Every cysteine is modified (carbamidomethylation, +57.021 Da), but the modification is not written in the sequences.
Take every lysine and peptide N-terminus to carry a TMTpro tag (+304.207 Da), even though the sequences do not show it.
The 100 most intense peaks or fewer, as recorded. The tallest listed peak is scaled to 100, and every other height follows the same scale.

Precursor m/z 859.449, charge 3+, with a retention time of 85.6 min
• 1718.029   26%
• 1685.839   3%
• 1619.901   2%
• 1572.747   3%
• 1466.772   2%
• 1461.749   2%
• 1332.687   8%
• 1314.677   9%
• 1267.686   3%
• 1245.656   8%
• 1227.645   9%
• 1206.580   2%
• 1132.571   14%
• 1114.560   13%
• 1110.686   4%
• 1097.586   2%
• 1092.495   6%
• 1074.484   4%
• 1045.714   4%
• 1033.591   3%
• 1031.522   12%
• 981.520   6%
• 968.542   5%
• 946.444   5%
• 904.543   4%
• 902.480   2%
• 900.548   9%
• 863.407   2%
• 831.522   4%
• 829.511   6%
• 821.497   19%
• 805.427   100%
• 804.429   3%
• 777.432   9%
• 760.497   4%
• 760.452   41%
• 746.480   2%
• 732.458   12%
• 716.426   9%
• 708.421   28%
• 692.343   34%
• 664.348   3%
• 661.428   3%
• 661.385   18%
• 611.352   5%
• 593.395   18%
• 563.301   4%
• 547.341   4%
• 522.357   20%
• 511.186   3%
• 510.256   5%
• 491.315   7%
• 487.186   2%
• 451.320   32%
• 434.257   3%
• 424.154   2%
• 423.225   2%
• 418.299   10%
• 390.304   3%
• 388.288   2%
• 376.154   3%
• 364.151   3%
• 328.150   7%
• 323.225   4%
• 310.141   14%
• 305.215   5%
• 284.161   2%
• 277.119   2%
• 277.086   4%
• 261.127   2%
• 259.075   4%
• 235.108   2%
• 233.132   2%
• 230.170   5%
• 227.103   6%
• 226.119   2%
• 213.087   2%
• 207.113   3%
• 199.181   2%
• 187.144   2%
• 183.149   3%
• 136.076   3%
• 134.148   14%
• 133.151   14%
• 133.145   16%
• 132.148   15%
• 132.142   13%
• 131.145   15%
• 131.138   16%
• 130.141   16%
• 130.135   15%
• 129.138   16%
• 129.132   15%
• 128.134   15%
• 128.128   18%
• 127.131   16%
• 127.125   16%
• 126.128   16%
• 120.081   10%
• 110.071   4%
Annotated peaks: 120.081 F immonium | 126.128 tag reporter | 127.125 tag reporter | 127.131 tag reporter | 128.128 tag reporter | 128.134 tag reporter | 129.132 tag reporter | 129.138 tag reporter | 130.135 tag reporter | 130.141 tag reporter | 131.138 tag reporter | 131.145 tag reporter | 132.142 tag reporter | 132.148 tag reporter | 133.145 tag reporter | 133.151 tag reporter | 134.148 tag reporter | 207.113 internal SF-CO | 227.103 internal PE | 233.132 internal M(+15.99)L-CO | 235.108 internal SF | 259.075 internal EM(+15.99)-H2O | 261.127 internal M(+15.99)L | 277.086 internal EM(+15.99) | 277.119 internal FE | 305.215 intact tag | 310.141 internal PET-H2O | 328.150 internal PET | 364.151 internal SFE | 376.154 internal M(+15.99)LD | 424.154 internal FEM(+15.99) | 434.257 b1 | 451.320 y1 | 511.186 internal SFEM(+15.99) | 522.357 y2 | 563.301 b2 | 593.395 y3 | 664.348 a3 | 692.343 b3 | 708.421 y4 | 777.432 a4 | 805.427 b4 | 902.480 b5 | 904.543 y6-CH4SO | 968.542 y6 | 1031.522 b6 | 1033.591 y7-CH4SO | 1097.586 y7 | 1114.560 b7-H2O | 1132.571 b7 | 1227.645 b8-H2O | 1245.656 b8 | 1267.686 y9-CH4SO | 1314.677 b9-H2O | 1332.687 b9 | 1461.749 b10-H2O
Assignment: EEEIPETISFEM(+15.99)LDAAK - 99%
Molecular formula: C101[13C]14H184N20[15N]4O39S
Bonds covered: 15 of 16
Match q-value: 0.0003
Neutral mass: 2575.325 Da
Order not fixed by the main ion series: M12-L13

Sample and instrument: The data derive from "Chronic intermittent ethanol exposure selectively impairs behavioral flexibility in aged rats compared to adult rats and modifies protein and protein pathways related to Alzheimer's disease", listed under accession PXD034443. Origin (species): Rattus norvegicus. Experimental condition: material: hippocampus; time: young adult (8 weeks old at start); tmt mix: ethanol gavage and water gavage rats; fraction: 15. Proteins were digested with trypsin. Data acquired on Q Exactive HF.